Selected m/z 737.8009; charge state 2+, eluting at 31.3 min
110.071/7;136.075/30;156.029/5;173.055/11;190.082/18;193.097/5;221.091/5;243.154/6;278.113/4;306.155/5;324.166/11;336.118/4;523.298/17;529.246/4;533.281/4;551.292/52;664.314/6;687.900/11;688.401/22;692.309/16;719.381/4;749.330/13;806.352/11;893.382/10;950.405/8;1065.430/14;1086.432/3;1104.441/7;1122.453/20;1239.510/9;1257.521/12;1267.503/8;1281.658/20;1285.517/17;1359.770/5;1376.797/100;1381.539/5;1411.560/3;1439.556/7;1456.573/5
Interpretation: GSRGGGGYGGSGDGYNG, probability 0.99
Modified residues: none
Theoretical neutral mass: 1473.5869 Da
Matched intensity: 42%
Backbone bonds with an ion: 9 of 16
Observed mass: 1473.587 Da
Order not fixed by the main ion series: G1-G7, N16-G17
Peak annotations:
190.082 → y2
529.246 → b7
692.309 → b8
749.330 → b9
806.352 → b10
893.382 → b11
950.405 → b12
1065.430 → b13
1122.453 → b14
1285.517 → b15
173.055 → y2-NH3
336.118 → y3-NH3
1104.441 → b14-H2O
1267.503 → b15-H2O
1381.539 → b16-H2O
664.314 → a8
1257.521 → a15
278.113 → internal GGY
136.075 → imm(Y)

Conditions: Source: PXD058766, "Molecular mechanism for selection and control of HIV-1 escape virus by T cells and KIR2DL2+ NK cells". Species in the dataset: Homo sapiens and Human immunodeficiency virus 1. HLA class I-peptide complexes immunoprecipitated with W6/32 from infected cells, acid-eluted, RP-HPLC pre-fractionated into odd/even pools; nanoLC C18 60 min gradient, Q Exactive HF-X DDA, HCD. Sample conditions: strain: CD4.221-C*12:02; material: B lymphoblastoid cells; treatment: HIV-1 NL4-3 infection; genotype: virus wild type; time: 3 days post infection; extract: HLA class I peptides (W6/32 immunoprecipitation); fraction: even fraction pool. The peptides were analyzed without enzymatic digestion.